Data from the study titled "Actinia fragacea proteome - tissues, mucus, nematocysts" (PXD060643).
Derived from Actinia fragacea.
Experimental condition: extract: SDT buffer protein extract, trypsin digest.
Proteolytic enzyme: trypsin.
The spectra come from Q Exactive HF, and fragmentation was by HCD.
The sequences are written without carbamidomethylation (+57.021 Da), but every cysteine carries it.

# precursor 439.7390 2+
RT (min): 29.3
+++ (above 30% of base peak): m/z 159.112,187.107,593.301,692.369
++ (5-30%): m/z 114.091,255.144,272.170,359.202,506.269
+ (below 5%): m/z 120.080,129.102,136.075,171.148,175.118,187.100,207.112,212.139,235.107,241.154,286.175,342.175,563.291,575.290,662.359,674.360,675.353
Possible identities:
  SVVSFSPR | 0.99
Mods: none; Calculated mass: 877.4658 Da; Precursor mass error: -2.6 ppm; Explained intensity: 95%; Bond coverage: 6 of 7; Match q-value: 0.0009; Precursor neutral mass: 877.463 Da; Termini: one end was not made by the enzyme; Order not shown by the fragments: S1-V2
Annotation:
* 159.112 = a2
* 692.369 = y6
* 593.301 = y5
* 187.107 = b2
* 506.269 = y4
* 255.144 = y2-NH3
* 359.202 = y3
* 272.170 = y2
* 120.080 = imm F
* 342.175 = y3-NH3
* 674.360 = y6-H2O
* 175.118 = y1
* 286.175 = b3
* 575.290 = y5-H2O
* 235.107 = internal SF
* 207.112 = internal SF-CO